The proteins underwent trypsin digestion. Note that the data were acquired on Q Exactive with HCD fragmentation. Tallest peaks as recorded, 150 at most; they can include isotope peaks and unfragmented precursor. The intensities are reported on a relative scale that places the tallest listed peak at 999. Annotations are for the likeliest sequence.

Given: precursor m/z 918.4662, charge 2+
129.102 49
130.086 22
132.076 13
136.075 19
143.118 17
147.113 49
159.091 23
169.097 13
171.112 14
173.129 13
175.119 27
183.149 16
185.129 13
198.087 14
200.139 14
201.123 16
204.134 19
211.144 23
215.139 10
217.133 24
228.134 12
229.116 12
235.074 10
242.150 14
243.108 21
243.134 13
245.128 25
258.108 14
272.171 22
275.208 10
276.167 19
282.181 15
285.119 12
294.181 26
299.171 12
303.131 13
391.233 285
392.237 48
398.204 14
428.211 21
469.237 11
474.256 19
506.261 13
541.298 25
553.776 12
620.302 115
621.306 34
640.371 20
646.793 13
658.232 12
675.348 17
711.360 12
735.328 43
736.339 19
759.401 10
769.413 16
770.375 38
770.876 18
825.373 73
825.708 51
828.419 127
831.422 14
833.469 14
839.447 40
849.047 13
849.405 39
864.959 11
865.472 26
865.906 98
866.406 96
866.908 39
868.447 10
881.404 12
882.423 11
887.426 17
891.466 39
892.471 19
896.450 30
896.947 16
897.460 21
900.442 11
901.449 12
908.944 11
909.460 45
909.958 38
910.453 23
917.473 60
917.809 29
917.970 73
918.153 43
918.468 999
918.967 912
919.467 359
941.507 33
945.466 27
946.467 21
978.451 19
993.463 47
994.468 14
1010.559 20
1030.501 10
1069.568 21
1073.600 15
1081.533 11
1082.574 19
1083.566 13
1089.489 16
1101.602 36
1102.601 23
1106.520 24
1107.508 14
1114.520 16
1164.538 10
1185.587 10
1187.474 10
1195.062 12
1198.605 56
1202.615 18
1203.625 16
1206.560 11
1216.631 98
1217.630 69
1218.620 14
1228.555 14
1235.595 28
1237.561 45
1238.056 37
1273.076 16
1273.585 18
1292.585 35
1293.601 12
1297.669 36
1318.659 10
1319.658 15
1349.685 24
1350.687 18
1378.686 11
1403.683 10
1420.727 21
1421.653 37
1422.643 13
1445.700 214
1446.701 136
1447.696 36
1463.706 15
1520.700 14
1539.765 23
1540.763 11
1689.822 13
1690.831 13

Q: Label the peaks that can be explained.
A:
ion	m/z
y1-H2O	129.10
y1-NH3	130.09
y1	147.11
SI-CO internal	173.13
PL-CO internal	183.15
IA internal	185.13
b3-H2O	198.09
SI internal	201.12
PL internal	211.14
PF-CO internal	217.13
LN[Deamidated] internal	229.12
PF internal	245.13
b4-H2O	285.12
y2	294.18
b4	303.13
y3	391.23
y3+i	392.24
b5-H2O	398.20
b6-H2O	469.24
y4	506.26
y6	620.30
y6+i	621.31
y12(2+)	675.35
y7	735.33
b9	891.47
b9+i	892.47
precursor-H2O(2+)	909.46
precursor-H2O(2+)+i	909.96
precursor-H2O(2+)+2i	910.45
precursor(2+)	918.47
precursor(2+)+i	918.97
precursor(2+)+2i	919.47
y9	945.47
y9+i	946.47
b11	1101.60
b11+i	1102.60
y11-NH3	1185.59
y11	1202.62
y11+i	1203.63
b12	1216.63
b12+i	1217.63
y12	1349.69
y12+i	1350.69
y13-NH3	1403.68
y13	1420.73
b15	1445.70
b15+i	1446.70
b15+2i	1447.70
b17	1689.82
b17+i	1690.83

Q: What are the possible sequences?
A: TGGSIAFTRPLN[Deamidated]GGDPFK, probability 99%

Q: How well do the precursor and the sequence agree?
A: The deviation from the calculated m/z of 918.4680 is -1.9 ppm.

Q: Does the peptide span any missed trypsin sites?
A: No missed sites.

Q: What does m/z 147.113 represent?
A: The ion observed at m/z 147.113 is y1. It represents the last residue (K), charge 1+.